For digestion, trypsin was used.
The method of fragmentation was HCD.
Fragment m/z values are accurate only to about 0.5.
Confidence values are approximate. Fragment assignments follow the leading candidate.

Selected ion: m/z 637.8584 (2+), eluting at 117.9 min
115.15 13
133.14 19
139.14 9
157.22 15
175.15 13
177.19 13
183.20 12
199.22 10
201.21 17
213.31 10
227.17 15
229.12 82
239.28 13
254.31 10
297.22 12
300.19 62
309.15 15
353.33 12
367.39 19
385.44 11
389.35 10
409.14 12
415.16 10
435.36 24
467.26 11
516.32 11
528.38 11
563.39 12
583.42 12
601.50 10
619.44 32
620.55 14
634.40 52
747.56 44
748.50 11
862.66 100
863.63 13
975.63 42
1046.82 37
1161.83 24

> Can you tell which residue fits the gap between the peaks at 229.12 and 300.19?
The spacing comes out at 71.07. That corresponds to alanine (A), residue mass 71.04.

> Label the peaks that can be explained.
[(175.15, "y1 +R"), (435.36, "y3 +LF"), (563.39, "y4 +Q"), (634.40, "y5 +A"), (747.56, "y6 +L"), (862.66, "y7 +D"), (975.63, "y8 +L"), (1046.82, "y9 +A"), (1161.83, "y10 +D"), (229.12, "b2 +LD"), (300.19, "b3 +A"), (528.38, "b5 +LD"), (157.22, "y1-H2O"), (201.21, "a2"), (748.50, "y6+i"), (863.63, "y7+i")]

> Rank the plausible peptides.
  LDALDLAQLFR (confident)

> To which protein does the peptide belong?
6-aminohexanoate-cyclic-dimer hydrolase (DR_0235, Q9RXS1), residues 53 to 63.

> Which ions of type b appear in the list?
b2, b3 and b5.

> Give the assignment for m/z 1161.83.
The signal at m/z 1161.83 corresponds to y10, namely the last 10 residues (DALDLAQLFR), charge 1+.

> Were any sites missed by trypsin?
No missed sites.